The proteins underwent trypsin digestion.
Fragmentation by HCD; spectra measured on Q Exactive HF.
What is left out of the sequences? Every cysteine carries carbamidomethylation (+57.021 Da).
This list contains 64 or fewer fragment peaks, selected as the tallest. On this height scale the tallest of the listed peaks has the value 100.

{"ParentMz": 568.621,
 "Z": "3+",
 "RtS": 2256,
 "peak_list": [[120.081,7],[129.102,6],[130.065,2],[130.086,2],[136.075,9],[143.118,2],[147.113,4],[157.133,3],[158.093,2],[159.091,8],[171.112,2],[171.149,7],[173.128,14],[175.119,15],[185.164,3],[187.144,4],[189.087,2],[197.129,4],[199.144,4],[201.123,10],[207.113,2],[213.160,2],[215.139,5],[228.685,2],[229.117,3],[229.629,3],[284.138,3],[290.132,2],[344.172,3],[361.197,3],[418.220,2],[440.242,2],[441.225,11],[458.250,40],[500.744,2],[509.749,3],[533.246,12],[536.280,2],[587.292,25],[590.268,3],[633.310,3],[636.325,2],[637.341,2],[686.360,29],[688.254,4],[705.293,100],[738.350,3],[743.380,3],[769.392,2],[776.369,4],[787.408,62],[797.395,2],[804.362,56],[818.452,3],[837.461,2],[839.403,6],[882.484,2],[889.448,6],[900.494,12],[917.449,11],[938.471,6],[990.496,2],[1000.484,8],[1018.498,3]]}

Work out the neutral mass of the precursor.
Computed: 1702.841 Da. Method: (m/z − 1.00728) × 3.

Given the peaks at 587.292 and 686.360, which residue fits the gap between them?
Subtraction gives 99.068, which matches the residue mass of valine (V) (99.068).

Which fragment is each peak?
705.293 (b6); 787.408 (y6); 804.362 (b7); 458.250 (y3); 686.360 (y5); 587.292 (y4); 175.119 (y1); 173.128 (internal TV-CO); 533.246 (b4); 900.494 (y7); 441.225 (y3-NH3); 917.449 (b8); 201.123 (internal TV); 1000.484 (b9-H2O); 159.091 (immonium W); 120.081 (immonium F); 889.448 (a8); 215.139 (internal IT); 197.129 (internal IT-H2O); 187.144 (internal IT-CO); 776.369 (a7); 344.172 (y2-NH3); 590.268 (b5); 229.117 (internal VE); 284.138 (internal PW); 509.749 (b9^2); 361.197 (y2); 1018.498 (b9); 185.164 (internal VI-CO); 229.629 (y3^2); 990.496 (a9); 769.392 (y6-H2O); 213.160 (internal VI); 500.744 (b9-H2O^2); 882.484 (y7-H2O); 418.220 (b3); 158.093 (y1-NH3); 440.242 (y3-H2O)

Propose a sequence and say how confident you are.
RFNDGDVITVEPWR
Confidence in the match: secure
Alternatives: none